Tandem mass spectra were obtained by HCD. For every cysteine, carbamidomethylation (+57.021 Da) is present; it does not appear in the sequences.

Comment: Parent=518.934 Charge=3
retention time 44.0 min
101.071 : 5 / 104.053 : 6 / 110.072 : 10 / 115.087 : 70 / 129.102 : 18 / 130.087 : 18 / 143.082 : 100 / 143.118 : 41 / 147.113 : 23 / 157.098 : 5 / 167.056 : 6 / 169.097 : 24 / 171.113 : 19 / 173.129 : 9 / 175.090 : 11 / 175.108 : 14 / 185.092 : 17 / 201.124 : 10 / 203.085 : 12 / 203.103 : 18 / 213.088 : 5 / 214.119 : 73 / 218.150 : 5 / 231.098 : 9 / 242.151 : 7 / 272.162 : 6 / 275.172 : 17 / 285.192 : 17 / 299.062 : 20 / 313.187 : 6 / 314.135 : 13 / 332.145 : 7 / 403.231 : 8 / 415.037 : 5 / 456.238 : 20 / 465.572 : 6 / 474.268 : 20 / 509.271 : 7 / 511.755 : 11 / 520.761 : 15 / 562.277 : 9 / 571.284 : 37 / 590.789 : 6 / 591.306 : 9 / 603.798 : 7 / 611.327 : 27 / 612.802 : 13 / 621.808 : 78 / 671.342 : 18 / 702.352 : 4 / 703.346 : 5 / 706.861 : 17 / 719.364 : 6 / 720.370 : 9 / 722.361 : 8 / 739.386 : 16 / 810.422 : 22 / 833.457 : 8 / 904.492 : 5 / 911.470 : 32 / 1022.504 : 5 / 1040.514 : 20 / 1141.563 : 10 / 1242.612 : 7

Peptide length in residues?
Its length is 16 residues.

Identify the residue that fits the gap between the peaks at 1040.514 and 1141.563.
Observed difference: 101.049. Matching residue: threonine (T). Residue mass: 101.048.

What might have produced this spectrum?
AAAVTTETAQHAQGAK, 99%

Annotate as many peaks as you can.
101.071 imm. Q, 110.072 imm. H, 115.087 a2, 129.102 y1-H2O, 130.087 y1-NH3, 143.082 b2, 143.118 internal-AV-CO, 147.113 y1, 171.113 internal-AV, 175.108 internal-TT-CO, 185.092 internal-TT-H2O, 201.124 y2-NH3, 203.103 internal-TT, 213.088 internal-TE-H2O, 214.119 b3, 218.150 y2, 231.098 internal-TE, 242.151 internal-AAV, 272.162 internal-AVT, 275.172 y3, 285.192 a4, 313.187 b4, 314.135 internal-TTE-H2O, 332.145 internal-TTE, 403.231 y4, 456.238 y9(2+), 474.268 y5, 511.755 y10-H2O(2+), 520.761 y10(2+), 562.277 y11-H2O(2+), 571.284 y11(2+), 611.327 y6, 612.802 y12-H2O(2+), 621.808 y12(2+), 671.342 y13(2+), 706.861 y14(2+), 722.361 y7-NH3, 739.386 y7, 810.422 y8, 911.470 y9, 1022.504 y10-H2O, 1040.514 y10, 1141.563 y11, 1242.612 y12

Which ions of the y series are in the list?
y1, y2, y3, y4, y5, y6, y7, y8, y9, y10, y11, y12, y13 and y14.

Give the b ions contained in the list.
b2, b3 and b4.

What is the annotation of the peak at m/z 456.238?
At m/z 456.238: y9(2+), corresponding to the last 9 residues (TAQHAQGAK), charge 2+.